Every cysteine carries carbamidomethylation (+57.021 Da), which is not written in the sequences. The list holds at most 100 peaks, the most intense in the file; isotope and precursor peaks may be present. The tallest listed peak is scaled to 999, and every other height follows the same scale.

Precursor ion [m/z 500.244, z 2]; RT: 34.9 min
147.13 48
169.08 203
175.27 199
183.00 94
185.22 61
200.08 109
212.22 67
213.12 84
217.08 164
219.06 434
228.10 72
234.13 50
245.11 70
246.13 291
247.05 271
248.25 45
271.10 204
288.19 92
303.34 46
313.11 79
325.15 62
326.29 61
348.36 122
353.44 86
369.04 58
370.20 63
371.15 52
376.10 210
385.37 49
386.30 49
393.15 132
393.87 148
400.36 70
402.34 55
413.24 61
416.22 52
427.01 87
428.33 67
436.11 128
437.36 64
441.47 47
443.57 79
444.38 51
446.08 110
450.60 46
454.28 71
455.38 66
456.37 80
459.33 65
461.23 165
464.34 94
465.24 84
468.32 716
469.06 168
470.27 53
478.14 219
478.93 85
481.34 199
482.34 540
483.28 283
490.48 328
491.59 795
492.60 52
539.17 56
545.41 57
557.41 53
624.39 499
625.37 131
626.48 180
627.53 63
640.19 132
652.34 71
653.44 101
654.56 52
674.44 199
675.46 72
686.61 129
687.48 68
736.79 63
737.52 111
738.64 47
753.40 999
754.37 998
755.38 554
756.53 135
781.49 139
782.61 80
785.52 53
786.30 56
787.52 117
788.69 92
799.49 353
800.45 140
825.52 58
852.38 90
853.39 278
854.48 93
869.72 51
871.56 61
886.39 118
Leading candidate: M[+15.9949]VEYLNSK
Match confidence: 99%
Theoretical neutral mass: 998.4743 Da; Bonds covered: 7 of 7; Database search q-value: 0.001; Protein's organism: Thermaerobacillus caldiproteolyticus; Precursor neutral mass: 998.473 Da
Annotation:
- 147.13: y1
- 217.08: y2-NH3
- 219.06: a2
- 234.13: y2
- 376.10: b3
- 461.23: y4
- 491.59: precursor-H2O++
- 539.17: b4
- 624.39: y5
- 625.37: y5 isotope
- 652.34: b5
- 753.40: y6
- 852.38: y7
- 853.39: b7
- 854.48: b7 isotope

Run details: Organism of origin: Thermaerobacillus caldiproteolyticus. Recorded for this sample: strain: 1A02591; material: culture supernatant (secretome); medium: casein medium (0.3% casein, 0.2% yeast extract, artificial seawater, pH 7.5); time: 12 h growth at 55°C; extract: TCA/acetone precipitated proteins, trypsin digest; genome: JAEILW000000000. Enzyme used for proteolysis: trypsin. Fragmentation by CID; spectra measured on LTQ Orbitrap Elite. The fragment scans are low resolution (about ±0.5 m/z).